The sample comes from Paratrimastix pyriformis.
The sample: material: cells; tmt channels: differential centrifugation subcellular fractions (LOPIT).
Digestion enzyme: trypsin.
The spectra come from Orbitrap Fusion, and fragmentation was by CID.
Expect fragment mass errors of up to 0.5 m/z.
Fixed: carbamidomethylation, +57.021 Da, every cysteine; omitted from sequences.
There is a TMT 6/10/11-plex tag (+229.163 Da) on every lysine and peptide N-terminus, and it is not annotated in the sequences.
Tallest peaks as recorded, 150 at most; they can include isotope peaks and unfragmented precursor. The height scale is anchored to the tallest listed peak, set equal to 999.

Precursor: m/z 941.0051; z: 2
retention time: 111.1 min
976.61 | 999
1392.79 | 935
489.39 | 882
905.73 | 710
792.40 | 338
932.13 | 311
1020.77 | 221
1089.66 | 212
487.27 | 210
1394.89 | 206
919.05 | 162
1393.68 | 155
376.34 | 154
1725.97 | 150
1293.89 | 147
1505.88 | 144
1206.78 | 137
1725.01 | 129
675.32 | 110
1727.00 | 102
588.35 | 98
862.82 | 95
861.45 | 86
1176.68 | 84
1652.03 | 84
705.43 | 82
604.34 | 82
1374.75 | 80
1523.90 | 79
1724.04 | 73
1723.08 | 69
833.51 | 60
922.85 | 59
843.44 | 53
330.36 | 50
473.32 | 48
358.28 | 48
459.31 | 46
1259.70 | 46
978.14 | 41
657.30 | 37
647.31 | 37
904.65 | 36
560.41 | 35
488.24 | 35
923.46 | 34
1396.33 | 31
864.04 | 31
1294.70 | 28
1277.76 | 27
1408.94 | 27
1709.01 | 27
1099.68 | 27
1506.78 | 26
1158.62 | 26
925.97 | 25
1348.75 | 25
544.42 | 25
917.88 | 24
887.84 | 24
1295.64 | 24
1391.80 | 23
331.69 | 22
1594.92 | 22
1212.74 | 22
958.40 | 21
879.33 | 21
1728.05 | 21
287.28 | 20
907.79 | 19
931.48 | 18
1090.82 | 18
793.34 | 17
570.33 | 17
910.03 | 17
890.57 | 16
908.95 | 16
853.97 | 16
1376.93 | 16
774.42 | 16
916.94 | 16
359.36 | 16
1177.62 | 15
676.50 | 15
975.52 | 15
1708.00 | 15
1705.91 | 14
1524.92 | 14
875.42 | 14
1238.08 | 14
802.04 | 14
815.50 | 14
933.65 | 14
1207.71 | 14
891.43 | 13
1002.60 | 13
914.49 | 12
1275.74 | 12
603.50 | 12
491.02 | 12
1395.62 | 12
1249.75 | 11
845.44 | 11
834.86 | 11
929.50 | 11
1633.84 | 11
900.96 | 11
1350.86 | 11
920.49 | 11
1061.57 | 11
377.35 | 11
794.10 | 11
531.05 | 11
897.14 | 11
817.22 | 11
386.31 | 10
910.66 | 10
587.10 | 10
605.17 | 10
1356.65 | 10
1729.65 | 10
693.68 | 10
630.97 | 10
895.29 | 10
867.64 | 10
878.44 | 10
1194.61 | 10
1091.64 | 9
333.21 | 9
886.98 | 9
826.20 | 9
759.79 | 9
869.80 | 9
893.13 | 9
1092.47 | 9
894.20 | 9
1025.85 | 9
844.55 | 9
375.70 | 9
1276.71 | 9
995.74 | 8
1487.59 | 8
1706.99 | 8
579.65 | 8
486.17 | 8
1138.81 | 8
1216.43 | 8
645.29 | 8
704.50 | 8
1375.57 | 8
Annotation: {"376.34": "y_1", "489.39": "y_2", "705.43": "y_4", "792.40": "y_5", "905.73": "y_6", "1020.77": "y_7", "1206.78": "y_8", "1293.89": "y_9", "1394.89": "y_10", "1523.90": "y_11", "1594.92": "y_12", "487.27": "b_3", "588.35": "b_4", "675.32": "b_5", "861.45": "b_6", "976.61": "b_7", "1089.66": "b_8", "1176.68": "b_9", "1277.76": "b_10", "1392.79": "b_11", "1505.88": "b_12", "887.84": "y_6-H2O", "657.30": "b_5-H2O", "843.44": "b_6-H2O", "1158.62": "b_9-H2O", "1259.70": "b_10-H2O", "1374.75": "b_11-H2O", "330.36": "a_2", "459.31": "a_3", "560.41": "a_4", "833.51": "a_6", "932.13": "p-H2O++", "377.35": "y_1 isotope", "488.24": "b_3 isotope", "676.50": "b_5 isotope", "793.34": "y_5 isotope", "844.55": "b_6-H2O isotope", "1090.82": "b_8 isotope", "1177.62": "b_9 isotope", "1207.71": "y_8 isotope", "1294.70": "y_9 isotope", "1375.57": "b_11-H2O isotope", "1393.68": "b_11 isotope", "1524.92": "y_11 isotope"}
Candidates, best first:
* GAETSWDISTDLK (very high, 99%)
Modifications: only the fixed ones | Elemental formula: C77[13C]8H135N17[15N]2O28 | Theoretical neutral mass: 1879.9933 Da | Cleavages seen: 12 of 12 | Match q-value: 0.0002 | Taxon: Paratrimastix pyriformis | Precursor neutral mass: 1879.996 Da | Order not shown by the fragments: none